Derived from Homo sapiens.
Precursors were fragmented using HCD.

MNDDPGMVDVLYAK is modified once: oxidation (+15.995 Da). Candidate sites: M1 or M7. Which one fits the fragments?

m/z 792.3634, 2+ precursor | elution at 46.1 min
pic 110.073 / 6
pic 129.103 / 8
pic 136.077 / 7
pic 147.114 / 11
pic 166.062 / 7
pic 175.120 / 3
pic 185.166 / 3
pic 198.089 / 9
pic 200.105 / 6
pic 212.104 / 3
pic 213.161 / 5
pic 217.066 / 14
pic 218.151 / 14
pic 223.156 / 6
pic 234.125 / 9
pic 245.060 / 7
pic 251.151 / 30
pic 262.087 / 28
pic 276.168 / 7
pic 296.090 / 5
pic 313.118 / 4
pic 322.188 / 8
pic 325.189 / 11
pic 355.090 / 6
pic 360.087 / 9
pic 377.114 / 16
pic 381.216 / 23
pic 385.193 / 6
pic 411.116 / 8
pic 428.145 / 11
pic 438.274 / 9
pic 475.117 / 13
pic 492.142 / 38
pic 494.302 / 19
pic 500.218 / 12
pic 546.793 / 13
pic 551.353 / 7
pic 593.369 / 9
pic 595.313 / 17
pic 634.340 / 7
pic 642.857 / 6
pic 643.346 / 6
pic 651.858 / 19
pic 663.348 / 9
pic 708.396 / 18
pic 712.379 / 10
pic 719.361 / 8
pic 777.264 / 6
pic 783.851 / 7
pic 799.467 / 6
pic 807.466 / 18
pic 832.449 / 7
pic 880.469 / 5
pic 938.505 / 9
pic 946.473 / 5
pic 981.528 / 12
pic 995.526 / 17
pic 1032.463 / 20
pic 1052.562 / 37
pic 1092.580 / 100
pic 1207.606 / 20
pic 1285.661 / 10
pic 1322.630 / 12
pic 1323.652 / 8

Site = M1; peptide = M[Oxidation]NDDPGMVDVLYAK. Supporting ion data: b2 at 262.087, b4 at 492.142 and y10 at 1092.580. Fit: M1, not M7.

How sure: 0.99
Peak identities: y1-H2O 129.103 | Y immonium 136.077 | y1 147.114 | VL-CO internal 185.166 | b2-CH4SO 198.089 | VL internal 213.161 | y2 218.151 | b2-NH3 245.060 | b2 262.087 | b3-CH4SO 313.118 | b3-NH3 360.087 | b3 377.114 | y3 381.216 | PGMV internal 385.193 | b4-CH4SO 428.145 | b4-NH3 475.117 | b4 492.142 | y4 494.302 | PGMVD internal 500.218 | y10++ 546.793 | y5 593.369 | y6 708.396 | b7 777.264 | precursor-NH3++ 783.851 | y7 807.466 | y8 938.505 | y9 995.526 | y10 1092.580 | y11 1207.606 | y12 1322.630